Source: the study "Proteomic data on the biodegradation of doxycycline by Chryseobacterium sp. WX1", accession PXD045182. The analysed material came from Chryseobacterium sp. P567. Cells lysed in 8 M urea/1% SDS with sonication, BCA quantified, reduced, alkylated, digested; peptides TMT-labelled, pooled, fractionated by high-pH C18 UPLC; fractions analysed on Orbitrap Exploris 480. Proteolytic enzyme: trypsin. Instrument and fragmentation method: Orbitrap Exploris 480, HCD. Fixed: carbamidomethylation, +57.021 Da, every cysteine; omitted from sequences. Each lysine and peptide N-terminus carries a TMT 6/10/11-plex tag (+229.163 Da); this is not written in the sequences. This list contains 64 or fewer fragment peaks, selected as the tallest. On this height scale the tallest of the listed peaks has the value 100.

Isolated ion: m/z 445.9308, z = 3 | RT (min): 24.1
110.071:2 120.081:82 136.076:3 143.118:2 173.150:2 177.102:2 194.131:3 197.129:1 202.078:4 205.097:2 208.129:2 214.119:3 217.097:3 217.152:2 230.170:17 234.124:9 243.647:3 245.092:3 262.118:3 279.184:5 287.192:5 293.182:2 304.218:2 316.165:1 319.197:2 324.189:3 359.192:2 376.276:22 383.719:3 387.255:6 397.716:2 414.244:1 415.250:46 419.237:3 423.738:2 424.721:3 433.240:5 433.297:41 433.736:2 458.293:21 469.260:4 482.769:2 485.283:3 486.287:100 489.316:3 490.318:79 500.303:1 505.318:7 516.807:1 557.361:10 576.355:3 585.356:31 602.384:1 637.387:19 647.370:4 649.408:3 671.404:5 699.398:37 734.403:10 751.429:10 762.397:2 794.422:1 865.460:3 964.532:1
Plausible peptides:
1) GQAVNFGGK	near certain, 99%
Chemical formula: C54[13C]8H100N14[15N]2O16
Precursor error: -0.5 ppm
Explained intensity: 85%
Bond coverage: 8 of 8
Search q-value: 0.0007
Neutral mass: 1334.771 Da
Stretches of unproven order: none
Peaks accounted for:
110.071 2 ?
120.081 82 imm(F)
136.076 3 ?
143.118 2 ?
173.150 2 ?
177.102 2 internal FG-CO
194.131 3 ?
197.129 1 ?
202.078 4 ?
205.097 2 internal FG
208.129 2 ?
214.119 3 internal VN
217.097 3 ?
217.152 2 y(2)^2+
230.170 17 cleaved tag
234.124 9 internal NF-CO
243.647 3 ?
245.092 3 ?
262.118 3 internal NF
279.184 5 ?
287.192 5 b(1)
293.182 2 ?
304.218 2 ?
316.165 1 ?
319.197 2 y(4)^2+
324.189 3 ?
359.192 2 ?
376.276 22 y(1)
383.719 3 ?
387.255 6 a(2)
397.716 2 ?
414.244 1 ?
415.250 46 b(2)
419.237 3 ?
423.738 2 ?
424.721 3 ?
433.240 5 ?
433.297 41 y(2)
433.736 2 ?
458.293 21 a(3)
469.260 4 b(3)-NH3
482.769 2 ?
485.283 3 ?
486.287 100 b(3)
489.316 3 ?
490.318 79 y(3)
500.303 1 ?
505.318 7 ?
516.807 1 ?
557.361 10 a(4)
576.355 3 ?
585.356 31 b(4)
602.384 1 ?
637.387 19 y(4)
647.370 4 ?
649.408 3 ?
671.404 5 a(5)
699.398 37 b(5)
734.403 10 y(5)-NH3
751.429 10 y(5)
762.397 2 ?
794.422 1 ?
865.460 3 ?
964.532 1 ?